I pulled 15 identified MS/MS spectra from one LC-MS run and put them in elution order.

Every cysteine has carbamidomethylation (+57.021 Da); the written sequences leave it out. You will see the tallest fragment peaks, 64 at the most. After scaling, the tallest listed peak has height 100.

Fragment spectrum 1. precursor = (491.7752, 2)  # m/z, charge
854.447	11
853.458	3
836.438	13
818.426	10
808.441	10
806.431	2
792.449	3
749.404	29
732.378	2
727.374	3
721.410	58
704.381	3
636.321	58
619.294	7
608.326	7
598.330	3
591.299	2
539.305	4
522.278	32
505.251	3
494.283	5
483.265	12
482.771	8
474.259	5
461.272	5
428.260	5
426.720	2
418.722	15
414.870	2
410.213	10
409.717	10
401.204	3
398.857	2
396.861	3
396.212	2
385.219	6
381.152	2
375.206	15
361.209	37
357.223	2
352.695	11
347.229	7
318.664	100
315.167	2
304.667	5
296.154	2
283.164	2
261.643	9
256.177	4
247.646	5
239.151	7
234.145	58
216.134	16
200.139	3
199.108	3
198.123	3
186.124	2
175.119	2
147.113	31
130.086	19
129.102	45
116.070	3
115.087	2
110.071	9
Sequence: VREHNISK
Confidence: 0.99
Next best: none
Formula: C41H71N15O13 | Intensity explained: 83% | Bond coverage: 6 of 7 | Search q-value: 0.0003
Marked peaks:
110.07: imm(H)
129.10: y1-H2O
130.09: y1-NH3
147.11: y1
216.13: y2-H2O
234.15: y2
239.15: b2-NH3
256.18: b2
261.64: b4++
315.17: internal NIS
318.66: b5++
347.23: y3
357.22: a3
375.21: b6++
381.15: internal EHN
385.22: b3
409.72: b7-H2O++
410.21: b7-NH3++
418.72: b7++
461.27: y4
482.77: p-H2O++
483.27: p-NH3++
494.28: a4
505.25: b4-NH3
522.28: b4
598.33: y5
608.33: a5
619.29: b5-NH3
636.32: b5
721.41: a6
727.37: y6
732.38: b6-NH3
749.40: b6
808.44: a7
818.43: b7-H2O
836.44: b7

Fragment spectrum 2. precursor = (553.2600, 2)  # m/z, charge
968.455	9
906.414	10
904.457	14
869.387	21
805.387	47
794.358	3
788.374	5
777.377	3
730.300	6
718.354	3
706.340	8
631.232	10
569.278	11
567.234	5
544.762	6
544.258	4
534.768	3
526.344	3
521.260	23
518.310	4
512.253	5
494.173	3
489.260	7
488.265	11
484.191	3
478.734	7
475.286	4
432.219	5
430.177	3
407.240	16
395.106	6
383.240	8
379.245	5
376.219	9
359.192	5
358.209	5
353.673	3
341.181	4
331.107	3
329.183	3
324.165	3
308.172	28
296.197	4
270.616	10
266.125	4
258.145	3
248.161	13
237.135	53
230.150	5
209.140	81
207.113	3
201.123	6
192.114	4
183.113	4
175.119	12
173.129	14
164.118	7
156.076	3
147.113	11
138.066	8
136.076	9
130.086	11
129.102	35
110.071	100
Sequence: HVSCM[+15.9949]VQTK
Confidence: 0.99
Next best: none
Formula: C44H76N14O15S2 | Intensity explained: 66% | Bond coverage: 7 of 8 | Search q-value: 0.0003
Marked peaks:
110.07: imm(H)
129.10: y1-H2O
130.09: y1-NH3
147.11: y1
209.14: a2
230.15: y2-H2O
237.14: b2
248.16: y2
324.17: b3
329.18: internal VQT
358.21: y3-H2O
359.19: y3-NH3
376.22: y3
395.11: internal SCM[+15.9949]
475.29: y4
494.17: internal VSCM[+15.9949]
521.26: p-CH4SO++
544.26: p-H2O++
567.23: b5-CH4SO
631.23: b5
718.35: y6-CH4SO
730.30: b6
794.36: b7-CH4SO
805.39: y7-CH4SO
869.39: y7
904.46: y8-CH4SO
968.46: y8

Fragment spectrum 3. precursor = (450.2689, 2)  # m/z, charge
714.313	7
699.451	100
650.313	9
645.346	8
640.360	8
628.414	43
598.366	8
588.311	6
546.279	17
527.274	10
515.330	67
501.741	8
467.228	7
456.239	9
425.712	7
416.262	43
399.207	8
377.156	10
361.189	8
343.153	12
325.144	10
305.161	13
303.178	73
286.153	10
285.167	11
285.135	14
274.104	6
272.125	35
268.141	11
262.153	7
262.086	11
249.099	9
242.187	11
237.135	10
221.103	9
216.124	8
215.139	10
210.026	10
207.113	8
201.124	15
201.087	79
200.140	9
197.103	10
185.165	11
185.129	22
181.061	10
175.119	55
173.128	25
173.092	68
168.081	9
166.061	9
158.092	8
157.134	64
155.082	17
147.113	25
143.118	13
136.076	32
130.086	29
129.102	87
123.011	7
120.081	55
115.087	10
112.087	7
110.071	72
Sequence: AEALVLQR
Confidence: 0.99
Next best: none
Formula: C39H70N12O12 | Intensity explained: 48% | Bond coverage: 6 of 7 | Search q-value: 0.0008
Marked peaks:
112.09: imm(R-NH3)
157.13: internal AL-CO
158.09: y1-NH3
173.09: a2
175.12: y1
185.13: internal AL
201.09: b2
272.13: b3
285.17: y2-H2O
286.15: y2-NH3
303.18: y2
416.26: y3
515.33: y4
628.41: y5
699.45: y6

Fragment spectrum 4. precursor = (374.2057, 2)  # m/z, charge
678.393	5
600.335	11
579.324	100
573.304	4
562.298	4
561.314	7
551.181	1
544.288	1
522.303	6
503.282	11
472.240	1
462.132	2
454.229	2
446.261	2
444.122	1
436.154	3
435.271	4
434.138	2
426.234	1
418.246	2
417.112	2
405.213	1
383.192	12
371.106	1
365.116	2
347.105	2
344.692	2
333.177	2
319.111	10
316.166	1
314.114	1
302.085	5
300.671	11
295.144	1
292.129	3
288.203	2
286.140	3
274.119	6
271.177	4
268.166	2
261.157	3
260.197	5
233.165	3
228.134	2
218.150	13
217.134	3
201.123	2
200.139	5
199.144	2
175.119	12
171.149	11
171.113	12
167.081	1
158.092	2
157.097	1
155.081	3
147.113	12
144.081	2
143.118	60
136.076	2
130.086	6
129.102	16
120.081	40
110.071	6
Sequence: FPGLDAK
Confidence: 0.99
Next best: none
Formula: C35H54N8O10 | Intensity explained: 32% | Bond coverage: 6 of 6 | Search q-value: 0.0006
Marked peaks:
120.08: imm(F)
129.10: y1-H2O
130.09: y1-NH3
147.11: y1
200.14: y2-H2O
201.12: y2-NH3
217.13: a2
218.15: y2
268.17: internal PGL
286.14: internal GLD
300.67: y6++
333.18: y3
383.19: internal PGLD
446.26: y4
454.23: internal PGLDA
503.28: y5
600.34: y6

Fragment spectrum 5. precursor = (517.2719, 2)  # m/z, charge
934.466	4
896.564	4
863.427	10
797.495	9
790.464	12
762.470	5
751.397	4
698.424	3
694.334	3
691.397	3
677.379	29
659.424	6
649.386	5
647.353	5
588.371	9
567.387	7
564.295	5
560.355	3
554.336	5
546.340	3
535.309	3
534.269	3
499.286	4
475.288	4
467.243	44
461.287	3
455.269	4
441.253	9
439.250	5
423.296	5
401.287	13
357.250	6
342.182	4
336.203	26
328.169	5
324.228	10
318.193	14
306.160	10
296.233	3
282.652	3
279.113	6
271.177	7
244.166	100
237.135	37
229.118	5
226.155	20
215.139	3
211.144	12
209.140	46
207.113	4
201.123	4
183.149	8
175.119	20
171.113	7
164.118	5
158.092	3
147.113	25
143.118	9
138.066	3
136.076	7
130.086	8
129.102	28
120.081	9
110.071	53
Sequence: VASELIDMR
Confidence: 0.90
Next best: none
Formula: C43H76N12O15S | Intensity explained: 10% | Bond coverage: 6 of 8 | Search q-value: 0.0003
Marked peaks:
143.12: a2
158.09: y1-NH3
171.11: b2
175.12: y1
306.16: y2
534.27: y4
647.35: y5
863.43: y7
934.47: y8

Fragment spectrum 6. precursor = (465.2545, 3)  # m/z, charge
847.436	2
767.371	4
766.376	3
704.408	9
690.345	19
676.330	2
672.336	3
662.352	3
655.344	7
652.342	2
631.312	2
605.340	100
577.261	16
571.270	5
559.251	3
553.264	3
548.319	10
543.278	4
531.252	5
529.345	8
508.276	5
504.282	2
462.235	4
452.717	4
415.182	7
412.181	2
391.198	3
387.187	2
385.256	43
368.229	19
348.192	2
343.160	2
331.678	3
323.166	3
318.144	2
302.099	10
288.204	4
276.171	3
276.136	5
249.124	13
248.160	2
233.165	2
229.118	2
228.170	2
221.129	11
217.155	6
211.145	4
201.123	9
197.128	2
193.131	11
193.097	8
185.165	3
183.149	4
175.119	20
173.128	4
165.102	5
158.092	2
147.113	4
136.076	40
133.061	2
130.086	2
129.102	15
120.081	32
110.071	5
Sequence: FKDADLVGYPLR
Confidence: 0.99
Next best: none
Formula: C65H100N16O18 | Intensity explained: 70% | Bond coverage: 10 of 11 | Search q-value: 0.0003
Marked peaks:
120.08: imm(F)
136.08: imm(Y)
158.09: y1-NH3
175.12: y1
183.15: internal PL-CO
193.13: y3++
201.12: internal DL-CO
211.15: internal PL
229.12: internal DL
276.17: b2
288.20: y2
302.10: internal DAD
318.14: internal GYP
368.23: y3-NH3
385.26: y3
391.20: b3
415.18: internal DADL
462.24: b4
548.32: y4
559.25: b5-H2O
577.26: b5
605.34: y5
662.35: a6
672.34: b6-H2O
690.35: b6
704.41: y6

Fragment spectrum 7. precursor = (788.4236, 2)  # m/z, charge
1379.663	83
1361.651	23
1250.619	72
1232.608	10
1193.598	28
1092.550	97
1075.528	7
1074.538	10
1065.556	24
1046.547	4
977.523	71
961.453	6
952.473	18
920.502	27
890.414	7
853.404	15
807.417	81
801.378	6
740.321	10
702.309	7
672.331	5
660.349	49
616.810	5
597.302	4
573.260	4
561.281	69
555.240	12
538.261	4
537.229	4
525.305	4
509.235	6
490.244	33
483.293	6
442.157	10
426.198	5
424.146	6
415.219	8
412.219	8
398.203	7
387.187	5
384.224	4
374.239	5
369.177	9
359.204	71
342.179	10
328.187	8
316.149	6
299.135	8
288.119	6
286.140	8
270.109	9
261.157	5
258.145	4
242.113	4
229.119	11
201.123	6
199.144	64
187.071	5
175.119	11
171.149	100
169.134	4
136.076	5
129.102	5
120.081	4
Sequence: VPSNILVISDEAYR
Confidence: 0.90
Next best: none
Formula: C70H114N18O23 | Intensity explained: 8% | Bond coverage: 7 of 13 | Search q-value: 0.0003
Marked peaks:
136.08: imm(Y)
169.13: a2
175.12: y1
398.20: b4
538.26: y4
740.32: y6
853.40: y7
952.47: y8
1065.56: y9

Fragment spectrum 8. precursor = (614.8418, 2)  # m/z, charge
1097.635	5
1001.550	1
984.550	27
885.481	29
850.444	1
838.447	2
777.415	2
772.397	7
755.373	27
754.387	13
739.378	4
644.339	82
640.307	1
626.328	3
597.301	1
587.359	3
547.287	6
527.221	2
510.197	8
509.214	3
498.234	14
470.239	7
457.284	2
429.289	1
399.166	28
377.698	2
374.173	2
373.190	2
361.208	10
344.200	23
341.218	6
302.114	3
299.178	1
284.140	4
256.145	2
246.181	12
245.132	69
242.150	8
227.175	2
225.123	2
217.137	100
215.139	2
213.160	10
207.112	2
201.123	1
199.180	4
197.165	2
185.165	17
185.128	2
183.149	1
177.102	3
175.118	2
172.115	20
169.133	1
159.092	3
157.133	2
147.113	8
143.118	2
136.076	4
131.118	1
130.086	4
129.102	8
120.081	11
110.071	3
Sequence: MLVIQPWDVK
Confidence: 0.99
Next best: none
Formula: C58H93N13O14S | Intensity explained: 84% | Bond coverage: 9 of 9 | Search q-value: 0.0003
Marked peaks:
129.10: y1-H2O
130.09: y1-NH3
147.11: y1
159.09: imm(W)
185.17: internal LV-CO
213.16: internal LV
217.14: a2
242.15: internal IQ
245.13: b2
246.18: y2
256.15: internal PW-CO
284.14: internal PW
302.11: internal WD
341.22: internal VIQ
344.20: b3
361.21: y3
377.70: y6-H2O++
399.17: internal PWD
429.29: a4
457.28: b4
498.23: internal PWDV
527.22: internal QPWD
547.29: y4
626.33: y5-H2O
644.34: y5
754.39: y6-H2O
755.37: y6-NH3
772.40: y6
885.48: y7
984.55: y8
1097.64: y9

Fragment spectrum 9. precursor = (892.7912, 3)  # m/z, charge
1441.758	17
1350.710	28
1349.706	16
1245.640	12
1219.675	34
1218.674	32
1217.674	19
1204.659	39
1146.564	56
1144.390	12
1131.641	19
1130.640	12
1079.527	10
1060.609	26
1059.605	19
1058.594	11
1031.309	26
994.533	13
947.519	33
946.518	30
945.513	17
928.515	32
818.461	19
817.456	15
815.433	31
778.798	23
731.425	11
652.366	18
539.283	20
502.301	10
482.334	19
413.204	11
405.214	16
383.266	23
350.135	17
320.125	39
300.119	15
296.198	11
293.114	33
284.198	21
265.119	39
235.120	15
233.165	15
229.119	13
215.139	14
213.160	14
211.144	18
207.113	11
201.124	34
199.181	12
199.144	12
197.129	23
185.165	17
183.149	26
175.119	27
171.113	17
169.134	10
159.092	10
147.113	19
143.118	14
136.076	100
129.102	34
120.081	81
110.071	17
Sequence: YEGEPIPHLAELGENVIYLGTFSK
Confidence: 0.90
Next best: none
Formula: C124H186N28O38 | Intensity explained: 31% | Bond coverage: 8 of 23 | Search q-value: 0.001
Marked peaks:
110.07: imm(H)
120.08: imm(F)
129.10: y1-H2O
136.08: imm(Y)
147.11: y1
265.12: a2
293.11: b2
350.14: b3
539.28: y5
652.37: y6
815.43: y7
928.52: y8
994.53: y18++
Probably co-isolated: VALVVVPDYQLSLAIGK [z=2] - b2 171.11, b3 284.20, b4 383.27, b5 482.33, y11 1204.66

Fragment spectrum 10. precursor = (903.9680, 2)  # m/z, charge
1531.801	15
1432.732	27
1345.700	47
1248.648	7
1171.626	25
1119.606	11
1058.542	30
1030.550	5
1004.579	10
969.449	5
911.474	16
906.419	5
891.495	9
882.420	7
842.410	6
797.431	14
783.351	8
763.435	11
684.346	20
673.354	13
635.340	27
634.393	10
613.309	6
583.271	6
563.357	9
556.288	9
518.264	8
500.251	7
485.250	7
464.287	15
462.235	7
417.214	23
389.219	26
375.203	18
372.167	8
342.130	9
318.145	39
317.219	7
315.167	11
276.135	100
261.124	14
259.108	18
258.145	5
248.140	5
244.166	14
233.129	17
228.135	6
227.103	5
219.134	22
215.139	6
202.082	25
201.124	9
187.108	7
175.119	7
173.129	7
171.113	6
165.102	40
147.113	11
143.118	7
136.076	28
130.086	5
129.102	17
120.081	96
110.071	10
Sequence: FQVSPEDLQEAVFGLK
Confidence: 0.99
Next best: none
Formula: C83H127N19O26 | Intensity explained: 51% | Bond coverage: 13 of 15 | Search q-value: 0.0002
Marked peaks:
120.08: imm(F)
129.10: y1-H2O
130.09: y1-NH3
143.12: internal AV-CO
147.11: y1
171.11: internal AV
187.11: internal VS
227.10: internal PE
228.14: internal QV
248.14: a2
259.11: b2-NH3
276.14: b2
315.17: internal QVS
317.22: y3
342.13: internal PED
375.20: b3
462.24: b4
464.29: y4
563.36: y5
583.27: internal PEDLQ
634.39: y6
673.35: y12++
763.44: y7
891.50: y8
1004.58: y9
1119.61: y10
1248.65: y11
1345.70: y12
1432.73: y13
1531.80: y14

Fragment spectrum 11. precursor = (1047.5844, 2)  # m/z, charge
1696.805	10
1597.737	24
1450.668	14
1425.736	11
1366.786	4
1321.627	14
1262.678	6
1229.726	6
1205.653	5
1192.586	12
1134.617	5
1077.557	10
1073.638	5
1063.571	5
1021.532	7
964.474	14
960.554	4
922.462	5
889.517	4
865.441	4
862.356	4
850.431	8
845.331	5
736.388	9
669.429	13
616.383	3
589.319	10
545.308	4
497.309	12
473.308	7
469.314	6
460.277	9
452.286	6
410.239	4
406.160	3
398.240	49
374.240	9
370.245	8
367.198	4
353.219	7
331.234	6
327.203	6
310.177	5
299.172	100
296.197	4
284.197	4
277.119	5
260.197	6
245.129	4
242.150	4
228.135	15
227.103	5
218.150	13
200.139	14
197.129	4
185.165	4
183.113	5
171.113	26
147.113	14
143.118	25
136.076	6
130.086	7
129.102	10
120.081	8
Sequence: GLIDSLEHGVLAGYPVVNLK
Confidence: 0.99
Next best: none
Formula: C96H156N24O28 | Intensity explained: 33% | Bond coverage: 14 of 19 | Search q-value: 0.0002
Marked peaks:
129.10: y1-H2O
130.09: y1-NH3
136.08: imm(Y)
143.12: a2
147.11: y1
171.11: b2
242.15: internal LAG
260.20: y2
284.20: b3
296.20: internal PVV
327.20: internal VNL
374.24: y3
410.24: internal PVVN
473.31: y4
669.43: y6
865.44: b8
889.52: y8
922.46: b9
960.55: y9
1021.53: b10
1073.64: y10
1134.62: b11
1205.65: b12
1229.73: y12
1262.68: b13
1366.79: y13
1425.74: b14
Probably co-isolated: GIQVVFEEDLNNFEEIAK [z=2] - y2 218.15, b3 299.17, y3 331.23, b4 398.24, y4 460.28, b5 497.31, y5 589.32, y6 736.39, y7 850.43, y8 964.47, y9 1077.56, y10 1192.59, y11 1321.63, y12 1450.67, y13 1597.74, y14 1696.81

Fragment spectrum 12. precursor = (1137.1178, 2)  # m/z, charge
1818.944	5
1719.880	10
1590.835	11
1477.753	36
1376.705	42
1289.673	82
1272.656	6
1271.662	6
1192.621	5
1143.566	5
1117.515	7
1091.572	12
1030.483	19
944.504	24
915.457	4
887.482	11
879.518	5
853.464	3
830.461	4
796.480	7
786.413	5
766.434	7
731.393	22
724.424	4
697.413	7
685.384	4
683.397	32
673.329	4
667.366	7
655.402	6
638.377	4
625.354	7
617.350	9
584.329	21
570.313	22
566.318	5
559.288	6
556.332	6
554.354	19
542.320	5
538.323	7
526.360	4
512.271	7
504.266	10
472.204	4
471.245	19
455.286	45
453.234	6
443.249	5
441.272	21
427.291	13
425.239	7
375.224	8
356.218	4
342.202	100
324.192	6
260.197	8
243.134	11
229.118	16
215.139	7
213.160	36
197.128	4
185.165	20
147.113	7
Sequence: IVEIVELTSPTFGGVNLEDIK
Confidence: 0.99
Next best: none
Formula: C103H169N23O34 | Intensity explained: 80% | Bond coverage: 19 of 20 | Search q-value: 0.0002
Marked peaks:
147.11: y1
185.17: a2
197.13: internal LT-H2O
213.16: b2
215.14: internal LT
229.12: internal VE
243.13: internal EI
260.20: y2
324.19: b3-H2O
342.20: b3
375.22: y3
427.29: a4
441.27: internal VEIV
443.25: internal VELT
455.29: b4
471.25: internal EIVE
472.20: internal NLED
504.27: y4
526.36: a5
554.35: b5
559.29: internal PTFGGV
617.35: y5
655.40: a6
683.40: b6
731.39: y6
796.48: b7
830.46: y7
879.52: b8-H2O
887.48: y8
944.50: y9
1091.57: y10
1192.62: y11
1271.66: y12-H2O
1272.66: y12-NH3
1289.67: y12
1376.71: y13
1477.75: y14
1590.84: y15
1719.88: y16
1818.94: y17

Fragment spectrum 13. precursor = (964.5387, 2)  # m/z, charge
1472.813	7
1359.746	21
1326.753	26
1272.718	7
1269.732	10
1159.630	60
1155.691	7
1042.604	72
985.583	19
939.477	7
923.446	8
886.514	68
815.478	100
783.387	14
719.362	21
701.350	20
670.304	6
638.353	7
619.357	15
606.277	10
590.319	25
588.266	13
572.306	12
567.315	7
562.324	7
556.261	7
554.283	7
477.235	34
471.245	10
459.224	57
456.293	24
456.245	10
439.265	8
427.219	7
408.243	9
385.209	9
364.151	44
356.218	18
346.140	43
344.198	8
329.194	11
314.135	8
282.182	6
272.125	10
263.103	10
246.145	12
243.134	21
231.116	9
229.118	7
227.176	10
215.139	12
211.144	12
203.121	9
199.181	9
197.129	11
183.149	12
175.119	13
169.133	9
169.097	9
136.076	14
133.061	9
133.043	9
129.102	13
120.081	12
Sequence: AIAEAISLPLMVYNIPGR
Confidence: 0.90
Next best: none
Formula: C88H146N22O24S | Intensity explained: 13% | Bond coverage: 7 of 17 | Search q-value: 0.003
Marked peaks:
136.08: imm(Y)
175.12: y1
329.19: y3
385.21: b4
456.25: b5
638.35: b7-H2O
1159.63: y10
1272.72: y11
1359.75: y12

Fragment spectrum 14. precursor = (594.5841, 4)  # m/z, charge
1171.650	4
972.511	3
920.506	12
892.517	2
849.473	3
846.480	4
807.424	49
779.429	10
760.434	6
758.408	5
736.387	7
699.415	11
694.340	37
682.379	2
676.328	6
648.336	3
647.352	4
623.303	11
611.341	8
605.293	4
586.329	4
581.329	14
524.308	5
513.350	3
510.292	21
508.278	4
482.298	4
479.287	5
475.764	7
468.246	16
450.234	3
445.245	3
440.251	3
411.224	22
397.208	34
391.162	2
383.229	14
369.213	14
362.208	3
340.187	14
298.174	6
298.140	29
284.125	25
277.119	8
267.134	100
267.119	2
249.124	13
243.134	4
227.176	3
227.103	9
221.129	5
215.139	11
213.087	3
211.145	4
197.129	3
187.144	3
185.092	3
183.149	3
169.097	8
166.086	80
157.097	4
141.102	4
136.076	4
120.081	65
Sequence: SPLFPGLEIHLPDLFGEIRPK
Confidence: 0.90
Next best: none
Formula: C113H175N27O29 | Intensity explained: 14% | Bond coverage: 7 of 20 | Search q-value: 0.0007
Marked peaks:
120.08: imm(F)
157.10: a2
185.09: b2
298.17: b3
445.25: b4
513.35: y4
586.33: y10++
682.38: y6-NH3
699.42: y6
846.48: y7
1171.65: y10

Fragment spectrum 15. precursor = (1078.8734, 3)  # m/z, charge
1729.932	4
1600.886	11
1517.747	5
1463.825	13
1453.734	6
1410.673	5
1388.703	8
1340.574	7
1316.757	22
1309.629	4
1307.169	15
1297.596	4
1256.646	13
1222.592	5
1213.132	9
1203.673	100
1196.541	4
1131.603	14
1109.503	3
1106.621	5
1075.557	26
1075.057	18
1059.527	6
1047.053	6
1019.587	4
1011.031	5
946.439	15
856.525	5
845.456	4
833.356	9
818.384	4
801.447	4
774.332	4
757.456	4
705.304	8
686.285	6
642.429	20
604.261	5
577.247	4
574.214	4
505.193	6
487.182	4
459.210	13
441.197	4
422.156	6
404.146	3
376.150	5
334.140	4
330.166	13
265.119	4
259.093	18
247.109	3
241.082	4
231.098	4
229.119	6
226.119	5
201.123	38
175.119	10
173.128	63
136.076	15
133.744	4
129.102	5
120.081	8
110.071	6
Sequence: TVEEYTSYLGAGAYEHFIPSYVDQLLLR
Confidence: 0.99
Next best: none
Formula: C150H220N34O46 | Intensity explained: 80% | Bond coverage: 20 of 27 | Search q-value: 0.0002
Marked peaks:
110.07: imm(H)
120.08: imm(F)
136.08: imm(Y)
173.13: a2
175.12: y1
201.12: b2
229.12: internal VE
231.10: internal EE-CO
241.08: internal EE-H2O
247.11: internal YT-H2O
259.09: internal EE
265.12: internal YT
330.17: b3
404.15: internal EEY-H2O
422.16: internal EEY
441.20: b4-H2O
459.21: b4
604.26: b5-H2O
642.43: y5
705.30: b6-H2O
757.46: y6
856.53: y7
1011.03: y17++
1019.59: y8
1075.06: y19++
1075.56: y19++ M+1
1106.62: y9
1131.60: y20++
1196.54: b11-H2O
1203.67: y10
1213.13: y21++
1256.65: y22++
1307.17: y23++
1316.76: y11
1388.70: y24++
1463.83: y12
1517.75: y26++
1600.89: y13
1729.93: y14

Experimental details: Cleaved with trypsin. The fragmentation method was HCD, and the measurements were made on Orbitrap Exploris 480.